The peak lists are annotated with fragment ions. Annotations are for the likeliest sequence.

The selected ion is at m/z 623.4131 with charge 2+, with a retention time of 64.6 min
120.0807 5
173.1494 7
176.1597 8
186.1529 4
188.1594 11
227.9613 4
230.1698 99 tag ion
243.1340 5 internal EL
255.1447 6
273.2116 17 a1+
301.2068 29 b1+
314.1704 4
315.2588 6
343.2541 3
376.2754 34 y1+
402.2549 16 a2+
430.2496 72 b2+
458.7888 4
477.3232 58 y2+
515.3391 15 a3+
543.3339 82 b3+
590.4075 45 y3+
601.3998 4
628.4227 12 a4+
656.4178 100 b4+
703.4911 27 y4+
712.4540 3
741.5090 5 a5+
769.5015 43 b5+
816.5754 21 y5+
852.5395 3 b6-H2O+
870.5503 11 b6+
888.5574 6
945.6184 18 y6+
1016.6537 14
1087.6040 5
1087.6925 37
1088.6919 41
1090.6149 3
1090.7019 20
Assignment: (+229.16)-AELLITK(+229.16)
Estimated confidence: 99%
Modified residues: a TMT 6/10/11-plex tag on the N-terminus and a TMT 6/10/11-plex tag on K7 | Formula: C52[13C]8H106N10[15N]2O15 | Calculated monoisotopic mass: 1244.8110 Da | Backbone bonds with an ion: 6 of 6 | Protein: LD45860p (REG, Q9V3P3) | Taxon: Drosophila melanogaster | Residues whose order the peaks leave open: none

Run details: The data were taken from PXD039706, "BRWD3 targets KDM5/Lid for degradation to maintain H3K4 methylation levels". Source organism: Drosophila melanogaster. Sample conditions: material: embryos; time: 18-24 h after egg laying; extract: anti-HA immunoprecipitation; mixed conditions: BRWD3-HA IP and Oregon-R control IP, 3 replicates each. The protease here was trypsin. Acquisition details: instrument Orbitrap Fusion, fragmentation HCD.